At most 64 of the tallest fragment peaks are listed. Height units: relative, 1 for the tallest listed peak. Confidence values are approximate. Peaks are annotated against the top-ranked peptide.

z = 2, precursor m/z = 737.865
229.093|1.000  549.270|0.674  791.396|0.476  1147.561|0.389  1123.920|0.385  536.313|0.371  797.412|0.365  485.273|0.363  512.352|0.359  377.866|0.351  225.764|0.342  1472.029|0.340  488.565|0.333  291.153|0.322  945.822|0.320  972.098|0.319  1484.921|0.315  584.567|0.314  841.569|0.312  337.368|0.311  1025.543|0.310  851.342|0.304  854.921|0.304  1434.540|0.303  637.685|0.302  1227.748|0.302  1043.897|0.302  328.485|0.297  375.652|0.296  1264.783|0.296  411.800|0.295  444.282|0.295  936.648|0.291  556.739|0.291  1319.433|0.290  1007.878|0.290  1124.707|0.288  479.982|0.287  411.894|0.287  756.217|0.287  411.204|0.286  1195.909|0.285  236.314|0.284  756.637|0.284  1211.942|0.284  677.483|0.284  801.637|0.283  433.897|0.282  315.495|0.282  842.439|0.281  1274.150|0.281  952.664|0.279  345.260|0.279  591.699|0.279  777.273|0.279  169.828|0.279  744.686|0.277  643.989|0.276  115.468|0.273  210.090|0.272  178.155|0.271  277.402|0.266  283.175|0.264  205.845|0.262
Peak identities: y5 (549.270), y7 +LE (791.396), y11 (1147.561), b2 +NN (229.093), b8 (797.412), y5-CH4SO (485.273)
Proposed peptide: NNVEAGVLEPAM(+15.99)SK (good, 90%)
Intensity explained: 16% | Backbone bonds with an ion: 5 of 13 | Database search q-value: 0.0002 | Protein: T-complex protein 1 subunit alpha (CHLRE_10g439100v5, A8IIP9) | Location: 506-519 | Organism: Chlamydomonas reinhardtii | Measured neutral mass: 1473.715 Da | Stretches of unproven order: E4-V7, P10-K14

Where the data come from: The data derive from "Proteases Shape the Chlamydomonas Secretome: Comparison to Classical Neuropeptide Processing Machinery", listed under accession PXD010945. Sample: Chlamydomonas reinhardtii. Conditions of this sample: material: soluble secretome of mating gametes; extract: SDS-PAGE gel slice, tryptic digest. The protease used was trypsin. These spectra were measured on Orbitrap Fusion.